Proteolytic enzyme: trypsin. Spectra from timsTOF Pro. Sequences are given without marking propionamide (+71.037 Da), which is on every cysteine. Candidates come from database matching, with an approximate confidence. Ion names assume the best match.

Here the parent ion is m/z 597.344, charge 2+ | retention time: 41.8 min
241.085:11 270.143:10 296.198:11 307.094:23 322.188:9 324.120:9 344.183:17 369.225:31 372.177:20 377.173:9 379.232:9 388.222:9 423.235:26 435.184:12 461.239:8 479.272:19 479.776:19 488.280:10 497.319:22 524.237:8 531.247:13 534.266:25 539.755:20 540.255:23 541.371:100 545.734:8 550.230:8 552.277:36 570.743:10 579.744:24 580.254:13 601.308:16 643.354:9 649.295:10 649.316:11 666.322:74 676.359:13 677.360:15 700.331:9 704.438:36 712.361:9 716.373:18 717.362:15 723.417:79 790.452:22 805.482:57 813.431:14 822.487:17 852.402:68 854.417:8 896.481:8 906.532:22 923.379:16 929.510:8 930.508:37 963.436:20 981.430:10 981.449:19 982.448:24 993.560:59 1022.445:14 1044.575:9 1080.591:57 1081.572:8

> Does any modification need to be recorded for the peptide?
No.

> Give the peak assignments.
m/z 541.371: y5
m/z 704.438: y6
m/z 805.482: y7
m/z 906.532: y8
m/z 993.560: y9
m/z 1080.591: y10
m/z 488.280: y9-H2O 2+
m/z 270.143: b3-H2O
m/z 296.198: int PVV
m/z 461.239: int TYPV

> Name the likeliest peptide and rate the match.
LSSTTYPVVVK - 0.99

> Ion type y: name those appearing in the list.
y5, y6, y7, y8, y9 and y10.

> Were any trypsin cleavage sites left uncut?
No.

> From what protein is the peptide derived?
Synapsin-1 (SYN1, P17600), residues 259 to 269.

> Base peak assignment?
m/z 541.371, ion y5, the last 5 residues (PVVVK), charge 1+.